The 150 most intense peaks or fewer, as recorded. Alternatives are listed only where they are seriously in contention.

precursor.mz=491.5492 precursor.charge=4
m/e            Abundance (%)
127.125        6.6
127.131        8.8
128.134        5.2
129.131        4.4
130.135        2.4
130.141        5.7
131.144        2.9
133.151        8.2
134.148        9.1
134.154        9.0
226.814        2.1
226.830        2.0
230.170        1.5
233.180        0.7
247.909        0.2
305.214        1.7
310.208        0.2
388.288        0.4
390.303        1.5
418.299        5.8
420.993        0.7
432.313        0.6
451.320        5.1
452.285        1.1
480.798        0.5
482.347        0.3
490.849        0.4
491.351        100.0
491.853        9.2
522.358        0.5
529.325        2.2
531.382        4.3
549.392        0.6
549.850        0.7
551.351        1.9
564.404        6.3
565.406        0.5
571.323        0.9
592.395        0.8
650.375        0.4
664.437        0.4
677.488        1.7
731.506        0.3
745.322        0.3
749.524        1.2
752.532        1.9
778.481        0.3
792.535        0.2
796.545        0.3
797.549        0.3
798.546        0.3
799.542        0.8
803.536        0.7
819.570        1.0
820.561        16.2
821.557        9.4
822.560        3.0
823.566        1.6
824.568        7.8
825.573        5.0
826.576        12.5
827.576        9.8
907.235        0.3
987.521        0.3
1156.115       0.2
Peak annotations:
y1 +K(tmtpro)	451.320
y6++	480.798
y7++ +P	529.325
y9++ +NQ	650.375
b1 +(tmtpro)-F	452.285
b2 +V	551.351
b3 +L	664.437
b4 +N	778.481
intact tag	305.214
reporter	127.125
reporter	127.131
reporter	128.134
reporter	129.131
reporter	130.135
reporter	130.141
reporter	131.144
reporter	133.151
reporter	134.148
reporter	134.154
Call: (tmtpro)-FVLNQPANARPK(tmtpro)
Estimated confidence: highly likely
Modified residues: a TMTpro tag on the N-terminus and a TMTpro tag on K12
Formula: C77[13C]14H149N21[15N]4O22
Bond coverage: 7 of 11

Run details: Protease for the digest: trypsin. Measured on Orbitrap Fusion Lumos.